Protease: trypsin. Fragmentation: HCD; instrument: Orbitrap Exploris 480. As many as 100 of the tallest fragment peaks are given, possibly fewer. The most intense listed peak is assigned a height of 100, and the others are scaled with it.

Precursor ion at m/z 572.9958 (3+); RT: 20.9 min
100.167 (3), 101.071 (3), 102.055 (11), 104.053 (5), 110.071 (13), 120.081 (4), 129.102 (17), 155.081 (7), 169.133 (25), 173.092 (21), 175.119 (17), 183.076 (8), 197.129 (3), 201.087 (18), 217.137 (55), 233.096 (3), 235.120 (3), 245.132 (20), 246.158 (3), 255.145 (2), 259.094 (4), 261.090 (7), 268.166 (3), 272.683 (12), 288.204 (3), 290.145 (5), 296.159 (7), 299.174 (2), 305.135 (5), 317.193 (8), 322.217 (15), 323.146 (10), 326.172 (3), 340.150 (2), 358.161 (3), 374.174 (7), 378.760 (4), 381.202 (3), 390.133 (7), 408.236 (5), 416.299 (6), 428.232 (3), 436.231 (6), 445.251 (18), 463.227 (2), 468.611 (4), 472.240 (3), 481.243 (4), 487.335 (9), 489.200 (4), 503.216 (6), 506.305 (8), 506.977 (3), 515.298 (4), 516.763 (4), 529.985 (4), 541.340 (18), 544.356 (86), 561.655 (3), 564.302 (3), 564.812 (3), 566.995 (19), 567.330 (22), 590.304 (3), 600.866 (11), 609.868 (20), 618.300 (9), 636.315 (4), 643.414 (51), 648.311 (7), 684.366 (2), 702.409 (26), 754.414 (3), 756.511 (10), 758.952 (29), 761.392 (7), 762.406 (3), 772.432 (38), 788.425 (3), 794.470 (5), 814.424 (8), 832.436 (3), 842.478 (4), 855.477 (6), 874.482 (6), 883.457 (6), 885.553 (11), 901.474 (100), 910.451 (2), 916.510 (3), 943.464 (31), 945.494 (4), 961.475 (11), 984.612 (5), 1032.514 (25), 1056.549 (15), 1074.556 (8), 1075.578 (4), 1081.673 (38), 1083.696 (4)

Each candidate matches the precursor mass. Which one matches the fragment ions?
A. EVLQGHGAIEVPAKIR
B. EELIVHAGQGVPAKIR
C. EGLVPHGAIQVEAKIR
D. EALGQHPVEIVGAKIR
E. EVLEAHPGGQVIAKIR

The peptide is EALGQHPVEIVGAKIR (D). Count the b and y ions that match: 5 for A, 7 for B, 8 for C, 23 for D and 5 for E.

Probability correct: 99%
What each peak is: y(1) = 175.119, y(2) = 288.204, y(3) = 416.299, y(4) = 487.335, y(5) = 544.356, y(5)(2+) = 272.683, y(6)(2+) = 322.217, y(7) = 756.511, y(7)(2+) = 378.760, y(8) = 885.553, y(9) = 984.612, y(10) = 1081.673, y(10)(2+) = 541.340, y(11)(2+) = 609.868, y(13)(2+) = 702.409, y(13)(3+) = 468.611, y(14)(2+) = 758.952, y(14)(3+) = 506.305, y(15)(2+) = 794.470, y(15)(3+) = 529.985, b(2) = 201.087, b(6) = 636.315, b(8) = 832.436, b(9) = 961.475, b(9)(2+) = 481.243, b(10) = 1074.556, y(11)-H2O(2+) = 600.866, b(2)-H2O = 183.076, b(3)-H2O = 296.159, b(6)-H2O = 618.300, b(8)-H2O = 814.424, b(9)-H2O = 943.464, b(9)-H2O(2+) = 472.240, b(10)-H2O = 1056.549, a(1) = 102.055, a(2) = 173.092, prec-H2O(3+) = 566.995, PV-CO internal = 169.133, PV internal = 197.129, HP internal = 235.120, LGQ internal = 299.174, GQH internal = 323.146, PVE internal = 326.172, LGQH internal = 436.231, HPVE internal = 463.227, Imm-Q = 101.071, Imm-H = 110.071, prec-H2O(3+) 13C = 567.330
Likely co-fragmented peptide: IMEEVVQAAR (2+), giving b(2) = 245.132, y(2) = 246.158, y(3) = 317.193, b(3) = 374.174, y(4) = 445.251, b(4) = 503.216, y(7) = 772.432, y(8) = 901.474, y(9) = 1032.514